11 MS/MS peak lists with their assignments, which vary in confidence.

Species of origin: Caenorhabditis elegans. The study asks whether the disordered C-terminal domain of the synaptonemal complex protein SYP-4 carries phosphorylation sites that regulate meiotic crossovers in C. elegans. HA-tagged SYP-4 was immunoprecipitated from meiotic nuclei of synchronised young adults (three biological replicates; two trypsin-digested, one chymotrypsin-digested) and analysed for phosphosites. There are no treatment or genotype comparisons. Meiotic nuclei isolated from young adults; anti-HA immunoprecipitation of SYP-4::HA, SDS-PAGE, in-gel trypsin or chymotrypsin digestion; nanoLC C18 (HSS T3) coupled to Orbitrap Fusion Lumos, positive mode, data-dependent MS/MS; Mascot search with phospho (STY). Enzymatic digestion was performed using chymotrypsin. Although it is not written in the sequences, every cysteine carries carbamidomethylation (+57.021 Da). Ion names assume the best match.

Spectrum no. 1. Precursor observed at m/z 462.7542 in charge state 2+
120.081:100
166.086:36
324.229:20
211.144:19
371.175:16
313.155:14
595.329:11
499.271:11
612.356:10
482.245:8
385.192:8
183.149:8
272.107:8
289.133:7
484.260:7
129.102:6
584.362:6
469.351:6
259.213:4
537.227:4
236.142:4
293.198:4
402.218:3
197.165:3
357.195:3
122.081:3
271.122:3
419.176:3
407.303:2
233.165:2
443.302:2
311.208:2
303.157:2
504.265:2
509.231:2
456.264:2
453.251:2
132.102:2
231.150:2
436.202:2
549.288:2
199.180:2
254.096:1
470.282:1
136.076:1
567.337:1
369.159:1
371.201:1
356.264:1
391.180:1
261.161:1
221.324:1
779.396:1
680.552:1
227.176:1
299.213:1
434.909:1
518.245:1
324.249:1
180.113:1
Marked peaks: 166.086 y1 +F, 313.155 y2 +F, 289.133 b2 +KC, 499.271 b4 +PI, 612.356 b5 +I, 271.122 b2-H2O, 272.107 b2-NH3, 369.159 b3-NH3, 482.245 b4-NH3, 595.329 b5-NH3, 584.362 a5, 183.149 internal PI-CO, 199.180 internal II-CO, 211.144 internal PI, 227.176 internal II, 233.165 internal IF-CO, 261.161 internal IF, 324.229 internal PII, 371.175 internal CPI, 484.260 internal CPII, 120.081 immonium F
Proposed peptide: KCPIIFF
How sure: 0.70

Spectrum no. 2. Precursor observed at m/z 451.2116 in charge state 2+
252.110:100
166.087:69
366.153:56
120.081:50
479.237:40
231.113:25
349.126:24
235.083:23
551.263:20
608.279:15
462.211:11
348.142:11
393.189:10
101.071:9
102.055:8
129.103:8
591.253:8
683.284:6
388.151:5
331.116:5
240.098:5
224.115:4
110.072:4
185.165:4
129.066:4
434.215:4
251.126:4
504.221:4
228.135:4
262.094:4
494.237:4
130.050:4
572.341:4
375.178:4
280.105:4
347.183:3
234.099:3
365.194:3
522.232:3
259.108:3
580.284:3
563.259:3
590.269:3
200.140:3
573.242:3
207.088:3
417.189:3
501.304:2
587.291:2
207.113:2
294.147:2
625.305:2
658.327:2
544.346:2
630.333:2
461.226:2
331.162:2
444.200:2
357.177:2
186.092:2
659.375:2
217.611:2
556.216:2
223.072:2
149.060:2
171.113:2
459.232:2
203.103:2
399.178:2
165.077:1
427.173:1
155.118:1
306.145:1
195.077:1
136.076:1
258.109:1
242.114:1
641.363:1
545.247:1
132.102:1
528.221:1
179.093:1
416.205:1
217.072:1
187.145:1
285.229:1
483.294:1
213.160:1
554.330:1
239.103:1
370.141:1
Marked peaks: 166.087 y1 +F, 294.147 y2 +Q, 252.110 b2 +NH, 366.153 b3 +N, 479.237 b4 +L, 608.279 b5 +E, 234.099 b2-H2O, 235.083 b2-NH3, 348.142 b3-H2O, 349.126 b3-NH3, 461.226 b4-H2O, 462.211 b4-NH3, 590.269 b5-H2O, 591.253 b5-NH3, 224.115 a2, 580.284 a5, 200.140 internal NL-CO, 228.135 internal NL, 240.098 internal EQ-H2O, 258.109 internal EQ, 357.177 internal NLE, 365.194 internal HNL, 494.237 internal HNLE, 101.071 immonium Q, 102.055 immonium E, 110.072 immonium H, 120.081 immonium F
Proposed peptide: NHNLEQF
How sure: 0.80

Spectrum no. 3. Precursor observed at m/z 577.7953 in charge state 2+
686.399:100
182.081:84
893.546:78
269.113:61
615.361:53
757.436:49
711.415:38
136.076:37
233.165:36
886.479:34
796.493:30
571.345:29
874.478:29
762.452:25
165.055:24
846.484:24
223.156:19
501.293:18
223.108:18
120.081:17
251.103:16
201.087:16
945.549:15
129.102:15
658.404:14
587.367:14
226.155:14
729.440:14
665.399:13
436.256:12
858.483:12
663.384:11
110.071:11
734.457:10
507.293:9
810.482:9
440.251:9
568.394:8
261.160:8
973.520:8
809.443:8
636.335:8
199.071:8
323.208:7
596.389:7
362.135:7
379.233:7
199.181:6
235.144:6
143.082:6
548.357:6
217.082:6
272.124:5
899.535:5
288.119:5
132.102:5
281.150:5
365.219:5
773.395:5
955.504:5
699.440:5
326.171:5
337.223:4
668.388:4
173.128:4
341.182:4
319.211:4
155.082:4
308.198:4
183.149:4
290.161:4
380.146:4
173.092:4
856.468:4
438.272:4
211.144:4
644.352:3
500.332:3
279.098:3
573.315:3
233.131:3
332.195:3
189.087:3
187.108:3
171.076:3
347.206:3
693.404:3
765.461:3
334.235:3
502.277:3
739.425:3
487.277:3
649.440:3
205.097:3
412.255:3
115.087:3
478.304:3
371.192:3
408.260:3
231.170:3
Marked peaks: 182.081 y1 +Y, 269.113 y2 +S, 502.277 b5, 615.361 b6 +L, 686.399 b7 +A, 757.436 b8 +A, 886.479 b9 +E, 251.103 y2-H2O, 380.146 y3-H2O, 290.161 b3-H2O, 668.388 b7-H2O, 739.425 b8-H2O, 955.504 b10-H2O, 223.156 a2, 587.367 a6, 658.404 a7, 729.440 a8, 858.483 a9, 272.124 internal AAE, 288.119 internal AES, 308.198 internal PPL, 365.219 internal IGPP, 379.233 internal PPLA, 110.071 immonium H, 136.076 immonium Y
Proposed peptide: HIGPPLAAESY
How sure: 0.98

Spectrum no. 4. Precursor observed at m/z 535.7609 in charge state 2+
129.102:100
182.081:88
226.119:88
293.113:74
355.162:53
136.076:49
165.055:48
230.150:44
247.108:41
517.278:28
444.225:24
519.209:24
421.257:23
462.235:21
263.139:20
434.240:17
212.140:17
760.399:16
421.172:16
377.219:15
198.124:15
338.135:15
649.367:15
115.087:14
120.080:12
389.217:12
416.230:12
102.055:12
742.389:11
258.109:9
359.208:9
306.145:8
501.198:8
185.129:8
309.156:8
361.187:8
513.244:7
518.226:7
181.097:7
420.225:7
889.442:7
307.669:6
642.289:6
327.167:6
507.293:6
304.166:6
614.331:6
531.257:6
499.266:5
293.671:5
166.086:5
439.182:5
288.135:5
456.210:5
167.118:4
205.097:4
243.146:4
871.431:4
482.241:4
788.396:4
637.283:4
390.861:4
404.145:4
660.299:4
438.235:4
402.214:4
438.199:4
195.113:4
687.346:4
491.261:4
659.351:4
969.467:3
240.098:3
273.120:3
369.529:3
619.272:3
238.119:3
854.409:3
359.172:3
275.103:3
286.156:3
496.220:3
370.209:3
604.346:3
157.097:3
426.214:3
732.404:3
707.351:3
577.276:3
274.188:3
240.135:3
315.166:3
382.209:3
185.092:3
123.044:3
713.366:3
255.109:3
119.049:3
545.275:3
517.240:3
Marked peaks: 182.081 y1 +Y, 439.182 y3 +QE, 637.283 y5 +TP, 969.467 y8 +KFG, 230.150 b2 +TK, 377.219 b3 +F, 434.240 b4 +G, 760.399 b7 +TPQ, 889.442 b8 +E, 293.113 y2-H2O, 421.172 y3-H2O, 518.226 y4-H2O, 519.209 y4-NH3, 619.272 y5-H2O, 212.140 b2-H2O, 359.208 b3-H2O, 416.230 b4-H2O, 517.278 b5-H2O, 614.331 b6-H2O, 307.669 b6-H2O²⁺, 742.389 b7-H2O, 871.431 b8-H2O, 732.404 a7, 288.135 internal FGT-H2O, 306.145 internal FGT, 309.156 internal TPQ-H2O, 327.167 internal TPQ, 355.162 internal PQE, 456.210 internal TPQE, 102.055 immonium E, 120.080 immonium F, 136.076 immonium Y
Proposed peptide: TKFGTPQEY
How sure: 0.99

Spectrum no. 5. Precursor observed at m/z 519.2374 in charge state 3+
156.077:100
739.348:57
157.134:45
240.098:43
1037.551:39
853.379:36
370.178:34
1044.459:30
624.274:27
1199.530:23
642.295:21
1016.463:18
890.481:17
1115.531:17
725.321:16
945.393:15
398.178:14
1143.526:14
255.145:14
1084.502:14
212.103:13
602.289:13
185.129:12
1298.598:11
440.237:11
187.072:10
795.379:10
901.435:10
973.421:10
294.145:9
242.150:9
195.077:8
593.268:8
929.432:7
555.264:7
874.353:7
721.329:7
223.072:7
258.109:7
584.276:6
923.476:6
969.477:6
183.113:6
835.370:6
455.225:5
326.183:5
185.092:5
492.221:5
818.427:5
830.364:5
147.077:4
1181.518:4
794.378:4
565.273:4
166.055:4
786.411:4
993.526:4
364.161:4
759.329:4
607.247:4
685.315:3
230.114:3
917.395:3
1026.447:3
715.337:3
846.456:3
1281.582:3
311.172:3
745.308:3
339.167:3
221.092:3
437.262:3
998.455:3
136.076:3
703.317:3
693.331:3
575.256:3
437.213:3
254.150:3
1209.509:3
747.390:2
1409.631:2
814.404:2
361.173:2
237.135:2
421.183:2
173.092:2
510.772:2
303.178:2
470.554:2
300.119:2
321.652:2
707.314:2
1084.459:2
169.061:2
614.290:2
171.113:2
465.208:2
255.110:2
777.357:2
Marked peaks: nothing assigned
Proposed peptide: no peptide assigned

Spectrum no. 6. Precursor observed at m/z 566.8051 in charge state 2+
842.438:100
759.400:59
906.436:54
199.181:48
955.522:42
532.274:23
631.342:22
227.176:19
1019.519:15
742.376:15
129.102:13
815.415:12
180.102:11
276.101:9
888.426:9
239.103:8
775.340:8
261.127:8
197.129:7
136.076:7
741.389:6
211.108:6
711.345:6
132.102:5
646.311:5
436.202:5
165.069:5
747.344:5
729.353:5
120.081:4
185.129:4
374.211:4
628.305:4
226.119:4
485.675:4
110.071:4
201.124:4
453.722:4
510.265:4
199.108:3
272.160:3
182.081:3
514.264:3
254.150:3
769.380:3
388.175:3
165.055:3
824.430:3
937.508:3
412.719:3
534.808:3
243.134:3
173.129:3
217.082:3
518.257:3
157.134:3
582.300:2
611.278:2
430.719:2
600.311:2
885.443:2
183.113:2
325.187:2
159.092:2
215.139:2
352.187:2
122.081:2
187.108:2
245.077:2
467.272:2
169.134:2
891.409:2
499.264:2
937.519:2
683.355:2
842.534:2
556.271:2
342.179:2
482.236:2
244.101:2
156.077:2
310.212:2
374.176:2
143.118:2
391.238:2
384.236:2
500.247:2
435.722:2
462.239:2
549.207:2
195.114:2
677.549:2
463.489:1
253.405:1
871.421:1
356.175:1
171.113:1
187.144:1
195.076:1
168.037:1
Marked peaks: 132.102 y1 +L, 532.274 y4 +RDE, 631.342 y5 +V, 759.400 y6 +Q, 906.436 y7 +M[+15.9949], 453.722 y7²⁺, 1019.519 y8 +L, 510.265 y8²⁺, 227.176 b2 +IL, 374.211 b3 +M[+15.9949], 243.134 y2-H2O, 514.264 y4-H2O, 741.389 y6-H2O, 742.376 y6-NH3, 842.438 y7-CH4SO, 888.426 y7-H2O, 955.522 y8-CH4SO, 310.212 b3-CH4SO, 937.508 b8-CH4SO, 199.181 a2, 534.808 prec-CH4SO²⁺, 217.082 internal DE-CO, 245.077 internal DE, 261.127 internal LM[+15.9949], 276.101 internal M[+15.9949]Q, 384.236 internal QVR, 499.264 internal QVRD, 500.247 internal VRDE
Proposed peptide: ILM[+15.9949]QVRDEL
How sure: 0.98

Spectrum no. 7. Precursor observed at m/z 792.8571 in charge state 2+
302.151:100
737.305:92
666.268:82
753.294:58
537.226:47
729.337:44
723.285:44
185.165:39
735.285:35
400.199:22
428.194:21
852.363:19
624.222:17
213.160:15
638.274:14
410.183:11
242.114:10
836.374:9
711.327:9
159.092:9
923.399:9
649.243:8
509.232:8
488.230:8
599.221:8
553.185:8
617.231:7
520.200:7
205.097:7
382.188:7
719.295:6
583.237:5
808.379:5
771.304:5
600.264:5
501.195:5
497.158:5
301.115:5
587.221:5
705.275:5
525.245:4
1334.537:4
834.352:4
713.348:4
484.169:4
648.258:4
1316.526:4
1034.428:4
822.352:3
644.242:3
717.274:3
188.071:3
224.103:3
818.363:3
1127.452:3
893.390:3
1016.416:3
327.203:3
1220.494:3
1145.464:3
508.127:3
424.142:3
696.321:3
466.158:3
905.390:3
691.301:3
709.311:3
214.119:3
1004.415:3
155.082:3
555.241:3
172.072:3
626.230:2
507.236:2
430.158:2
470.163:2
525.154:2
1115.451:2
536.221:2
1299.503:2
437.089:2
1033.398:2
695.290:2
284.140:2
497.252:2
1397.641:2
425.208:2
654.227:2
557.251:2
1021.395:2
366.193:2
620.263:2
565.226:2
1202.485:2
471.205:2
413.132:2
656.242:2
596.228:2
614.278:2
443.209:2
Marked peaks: nothing assigned
Proposed peptide: no peptide assigned

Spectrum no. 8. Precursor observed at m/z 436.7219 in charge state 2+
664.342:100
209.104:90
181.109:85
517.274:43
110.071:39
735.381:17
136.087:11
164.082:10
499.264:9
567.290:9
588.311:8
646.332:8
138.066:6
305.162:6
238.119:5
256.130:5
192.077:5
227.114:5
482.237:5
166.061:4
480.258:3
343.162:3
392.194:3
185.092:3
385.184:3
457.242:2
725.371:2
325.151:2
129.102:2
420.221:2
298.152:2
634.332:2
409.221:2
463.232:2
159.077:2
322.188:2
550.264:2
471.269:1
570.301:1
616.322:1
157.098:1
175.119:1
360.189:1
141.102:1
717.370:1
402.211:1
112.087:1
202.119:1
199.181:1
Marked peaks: 322.188 y2 +RF, 409.221 y3 +S, 480.258 y4 +A, 567.290 y5 +S, 664.342 y6 +P, 735.381 y7 +A, 209.104 b2 +HA, 305.162 y2-NH3, 392.194 y3-NH3, 463.232 y4-NH3, 550.264 y5-NH3, 646.332 y6-H2O, 717.370 y7-H2O, 181.109 a2, 157.098 internal PS-CO, 159.077 internal SA, 185.092 internal PS, 238.119 internal APS-H2O, 256.130 internal APS, 343.162 internal PSAS, 402.211 internal SASR, 499.264 internal PSASR, 110.071 immonium H, 112.087 immonium R-NH3
Proposed peptide: HAPSASRF
How sure: 0.99

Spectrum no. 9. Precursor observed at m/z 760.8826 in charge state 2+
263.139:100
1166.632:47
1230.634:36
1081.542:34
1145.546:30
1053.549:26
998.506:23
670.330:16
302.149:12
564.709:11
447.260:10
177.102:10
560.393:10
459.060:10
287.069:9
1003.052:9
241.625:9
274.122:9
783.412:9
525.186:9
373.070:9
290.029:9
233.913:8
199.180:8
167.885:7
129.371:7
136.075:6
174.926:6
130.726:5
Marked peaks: 263.139 y2 +PF, 302.149 b3 +GFP, 670.330 b6 +RPD, 783.412 b7 +I, 998.506 b9 +SQ, 1145.546 b10 +M[+15.9949], 1081.542 b10-CH4SO, 177.102 a2
Proposed peptide: GFPRPDISQM[+15.9949]IPF
How sure: 0.95

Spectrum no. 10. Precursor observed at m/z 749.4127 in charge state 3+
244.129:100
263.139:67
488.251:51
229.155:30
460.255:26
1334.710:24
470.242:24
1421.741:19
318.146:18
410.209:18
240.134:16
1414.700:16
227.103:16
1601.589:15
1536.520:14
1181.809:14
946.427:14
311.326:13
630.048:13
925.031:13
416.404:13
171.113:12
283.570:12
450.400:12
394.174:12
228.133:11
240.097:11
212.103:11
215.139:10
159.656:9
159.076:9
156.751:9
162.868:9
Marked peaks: nothing assigned
Proposed peptide: no reliable match

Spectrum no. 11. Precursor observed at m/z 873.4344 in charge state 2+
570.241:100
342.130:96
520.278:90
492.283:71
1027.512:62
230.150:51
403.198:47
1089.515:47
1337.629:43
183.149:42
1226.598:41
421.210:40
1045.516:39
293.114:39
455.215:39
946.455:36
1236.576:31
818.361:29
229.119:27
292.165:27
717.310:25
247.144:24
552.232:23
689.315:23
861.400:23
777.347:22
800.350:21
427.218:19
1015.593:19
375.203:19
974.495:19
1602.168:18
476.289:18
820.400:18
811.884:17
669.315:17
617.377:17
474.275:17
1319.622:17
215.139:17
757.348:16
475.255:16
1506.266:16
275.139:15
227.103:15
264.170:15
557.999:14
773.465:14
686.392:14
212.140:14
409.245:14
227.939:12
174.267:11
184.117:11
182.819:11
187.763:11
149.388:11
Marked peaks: 409.245 y3 +KVY, 1226.598 y10, 292.165 b2 +KY, 421.210 b3 +E, 520.278 b4 +V, 861.400 b7 +PED, 974.495 b8 +I, 1089.515 b9 +D, 1236.576 b10 +F, 1337.629 b11 +T, 669.315 b11²⁺, 492.283 y4-H2O, 275.139 b2-NH3, 403.198 b3-H2O, 1319.622 b11-H2O, 264.170 a2, 342.130 internal PED, 455.215 internal EVPE, 476.289 internal FTKV, 570.241 internal PEDID, 717.310 internal PEDIDF
Proposed peptide: KYEVPEDIDFTKVY
How sure: 0.98